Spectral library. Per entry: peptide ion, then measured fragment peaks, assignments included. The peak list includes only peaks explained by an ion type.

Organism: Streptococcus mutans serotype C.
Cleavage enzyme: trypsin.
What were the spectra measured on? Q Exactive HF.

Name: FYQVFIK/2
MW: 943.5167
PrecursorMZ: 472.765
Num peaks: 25
72.081 16 imm(V)
84.045 8 imm(Q-NH3)
84.081 11 imm(K-NH3)
86.097 34 imm(L/I)
101.071 9 imm(Q)
120.081 100 imm(F)
129.102 13 y1-H2O
130.086 8 y1-NH3
136.076 44 imm(Y)
147.113 16 y1
200.139 4 internal-QV-CO
219.149 3 internal-VF-CO
228.134 6 internal-QV
247.145 6 internal-VF
260.196 8 y2
283.144 26 a2
292.128 6 internal-YQ
375.203 7 internal-QVF
391.200 7 internal-YQV
407.266 11 y3
506.332 6 y4
538.258 2 b4
617.364 8 y5-NH3
634.395 11 y5
797.458 6 y6
How sure: almost certain